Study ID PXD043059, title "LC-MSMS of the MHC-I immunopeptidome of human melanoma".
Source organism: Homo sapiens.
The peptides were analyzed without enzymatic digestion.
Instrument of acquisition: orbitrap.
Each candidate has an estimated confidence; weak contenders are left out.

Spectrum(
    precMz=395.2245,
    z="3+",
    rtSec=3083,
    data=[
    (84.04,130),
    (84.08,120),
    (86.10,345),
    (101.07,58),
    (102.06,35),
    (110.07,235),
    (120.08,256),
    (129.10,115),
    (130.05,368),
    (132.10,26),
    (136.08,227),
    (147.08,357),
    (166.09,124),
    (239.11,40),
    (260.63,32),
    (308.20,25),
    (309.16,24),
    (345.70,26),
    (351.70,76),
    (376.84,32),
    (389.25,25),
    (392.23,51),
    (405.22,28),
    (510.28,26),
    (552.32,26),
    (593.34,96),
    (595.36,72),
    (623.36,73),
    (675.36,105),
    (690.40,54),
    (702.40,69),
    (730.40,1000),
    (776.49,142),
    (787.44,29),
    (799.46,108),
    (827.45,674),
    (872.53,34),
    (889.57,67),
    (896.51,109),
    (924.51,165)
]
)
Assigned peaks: [(86.10, "immonium L/I"), (101.07, "immonium Q"), (102.06, "immonium E"), (110.07, "immonium H"), (130.05, "y1-NH3"), (147.08, "y1"), (260.63, "b4²⁺"), (308.20, "int(PLP)"), (309.16, "b5²⁺"), (405.22, "b7-H2O²⁺"), (593.34, "int(PREPL)"), (690.40, "int(PREPLP)"), (702.40, "a6"), (730.40, "b6"), (799.46, "a7"), (827.45, "b7"), (896.51, "a8"), (924.51, "b8")]
Candidate sequences:
- HPREPLPPIQ - almost certain
PTMs: none
Chemical formula: C54H86N16O14
Calculated monoisotopic mass: 1182.6509 Da
Intensity explained: 67%
Precursor neutral mass: 1182.652 Da
Residues the ladder does not order: H1-E4